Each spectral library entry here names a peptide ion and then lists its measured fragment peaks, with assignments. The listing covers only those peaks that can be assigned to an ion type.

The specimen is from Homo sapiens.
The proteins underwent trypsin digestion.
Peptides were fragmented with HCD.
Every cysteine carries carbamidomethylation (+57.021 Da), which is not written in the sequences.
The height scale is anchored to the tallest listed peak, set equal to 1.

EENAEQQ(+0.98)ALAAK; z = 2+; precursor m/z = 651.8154
129.102=0.84 = y1-H2O
130.087=0.57 = y1-NH3
147.113=0.57 = y1
201.125=0.12 = y2-NH3
218.151=0.17 = y2
231.098=0.17 = a2
241.082=0.50 = b2-H2O
259.093=0.16 = b2
289.187=0.57 = y3
314.171=0.10 = internal Q(+0.98)AL
355.125=1.00 = b3-H2O
402.267=0.18 = y4
426.162=0.34 = b4-H2O
473.309=0.13 = y5
602.347=0.46 = y6
713.385=0.46 = y7-NH3
730.409=0.54 = y7
841.439=0.15 = y8-H2O
859.457=0.76 = y8
930.496=0.35 = y9
1044.523=0.53 = y10
Confidence: 0.98

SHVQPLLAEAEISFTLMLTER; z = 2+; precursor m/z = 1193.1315
110.072=0.07 = H immonium
225.099=1.00 = b2
324.168=0.89 = b3
324.228=0.07 = internal PLL
424.230=0.06 = a4
452.226=0.68 = b4
649.338=0.07 = y5
662.361=0.22 = b6
775.439=0.10 = b7
846.479=0.12 = b8
1010.525=0.07 = y8
1097.567=0.32 = y9
1175.593=0.21 = b11
1184.610=0.17 = precursor-NH3 2+
1210.649=0.12 = y10
1339.705=0.11 = y11
1410.734=0.13 = y12
1539.775=0.36 = y13
1610.834=0.38 = y14
1723.912=0.08 = y15
1934.017=0.43 = y17
Confidence: 0.99

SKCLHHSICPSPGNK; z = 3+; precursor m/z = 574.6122
110.071=0.35 = H immonium
129.102=1.00 = y1-H2O
130.086=0.13 = y1-NH3
133.043=0.09 = C(cam) immonium
147.113=0.14 = y1
155.081=0.02 = internal PG
173.129=0.02 = internal SI-CO
198.123=0.04 = b2-H2O
201.123=0.02 = internal SI
216.134=0.14 = b2
223.155=0.02 = internal LH-CO
225.099=0.05 = internal HS
246.126=0.03 = internal CL-CO
251.150=0.08 = internal LH
261.156=0.07 = y2
269.124=0.08 = internal PGN
274.121=0.02 = internal CL
275.125=0.04 = internal HH
300.161=0.03 = y6 2+
318.178=0.03 = y3
345.124=0.02 = internal CPS
376.164=0.07 = b3
382.188=0.02 = b6 2+
397.220=0.06 = y4-H2O
398.203=0.08 = y4-NH3
411.181=0.06 = internal CLH
415.229=0.45 = y4
416.698=0.04 = b7-H2O 2+
425.702=0.07 = b7 2+
482.241=0.02 = b8 2+
498.211=0.02 = internal HSIC
502.266=0.06 = y5
539.756=0.04 = y10-H2O 2+
548.763=0.10 = y10 2+
562.261=0.14 = b9 2+
568.610=0.02 = precursor-H2O 3+
598.311=0.03 = a5
599.313=0.28 = y6
617.289=0.07 = y11 2+
626.306=0.11 = b5
654.302=0.03 = b11 2+
673.835=0.02 = y12 2+
741.341=0.02 = y7-H2O
742.319=0.03 = y7-NH3
745.341=0.09 = y13-NH3 2+
753.848=0.15 = y13 2+
759.340=0.15 = y7
763.357=0.08 = b6
872.430=0.06 = y8
959.460=0.15 = y9
963.487=0.03 = b8
Confidence: 0.99

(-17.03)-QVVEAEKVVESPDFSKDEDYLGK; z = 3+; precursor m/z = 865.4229
120.080=0.25 = F immonium
129.102=1.00 = y1-H2O
130.086=0.22 = y1-NH3
136.075=0.18 = Y immonium
147.112=0.32 = y1
183.113=0.09 = a2
186.123=0.22 = y2-H2O
204.134=0.88 = y2
282.181=0.11 = a3
300.119=0.14 = internal SPD
300.155=0.27 = internal VEA
310.176=0.44 = b3
317.218=0.25 = y3
330.129=0.10 = internal EAE
439.219=0.31 = b4
480.284=0.20 = y4
510.259=0.29 = b5
523.168=0.10 = internal DEDY
527.759=0.10 = y9 2+
601.298=0.18 = y10 2+
707.339=0.23 = y12 2+
724.361=0.24 = y6
750.856=0.16 = y13 2+
767.404=0.16 = b7
839.380=0.50 = y7
905.449=0.10 = y16-H2O 2+
914.445=0.10 = y16 2+
965.550=0.16 = b9
967.491=0.16 = y8
1054.529=0.31 = y9
1094.591=0.21 = b10
Confidence: 0.99

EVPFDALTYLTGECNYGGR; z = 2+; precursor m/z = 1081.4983
120.081=0.18 = F immonium
133.043=0.03 = C(cam) immonium
136.076=0.11 = Y immonium
175.119=0.22 = y1
201.123=0.19 = a2
211.107=0.04 = b2-H2O
229.117=0.07 = b2
232.139=0.03 = y2
289.162=0.16 = y3
360.155=1.00 = internal PFD
431.192=0.65 = internal PFDA
452.226=0.09 = y4
544.275=0.28 = internal PFDAL
566.268=0.07 = y5
570.255=0.10 = b5-H2O
641.294=0.13 = b6-H2O
645.328=0.13 = internal PFDALT
659.307=0.09 = b6
726.291=0.15 = y6
772.388=0.06 = b7
855.340=0.08 = y7
912.361=0.74 = y8
958.446=0.08 = y17-H2O 2+
995.391=0.03 = y9-H2O
1013.408=0.78 = y9
1126.495=0.62 = y10
1289.561=0.48 = y11
1390.608=0.56 = y12
1503.704=0.14 = y13
1574.709=0.08 = y14
Confidence: 0.99